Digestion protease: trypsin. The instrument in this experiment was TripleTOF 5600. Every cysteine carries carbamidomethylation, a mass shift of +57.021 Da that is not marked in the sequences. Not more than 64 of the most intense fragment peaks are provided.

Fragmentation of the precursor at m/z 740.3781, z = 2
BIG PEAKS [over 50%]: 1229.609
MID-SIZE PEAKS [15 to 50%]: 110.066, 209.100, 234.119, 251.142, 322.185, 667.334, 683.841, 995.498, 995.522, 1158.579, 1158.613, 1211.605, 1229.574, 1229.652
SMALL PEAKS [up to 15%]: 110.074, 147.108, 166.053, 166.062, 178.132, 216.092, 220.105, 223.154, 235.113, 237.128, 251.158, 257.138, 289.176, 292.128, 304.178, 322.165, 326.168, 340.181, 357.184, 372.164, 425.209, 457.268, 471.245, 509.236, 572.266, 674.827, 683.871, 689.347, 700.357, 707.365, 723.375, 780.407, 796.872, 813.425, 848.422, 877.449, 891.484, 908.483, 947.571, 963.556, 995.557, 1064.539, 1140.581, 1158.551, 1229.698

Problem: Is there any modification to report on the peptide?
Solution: Negative.

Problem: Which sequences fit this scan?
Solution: IHAYSQLLESYR (99%)

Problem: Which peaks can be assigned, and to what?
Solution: {"immonium H": 110.074, "a2": 223.154, "b3-H2O": 304.178, "b3": 322.185, "internal HAY": 372.164, "y3": 425.209, "y5": 667.334, "y11-H2O²⁺": 674.827, "y11²⁺": 683.841, "b7": 813.425, "y7": 908.483, "y8": 995.522, "y9-H2O": 1140.581, "y9": 1158.579, "y10-H2O": 1211.605, "y10": 1229.609}

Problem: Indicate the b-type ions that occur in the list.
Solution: b3 and b7.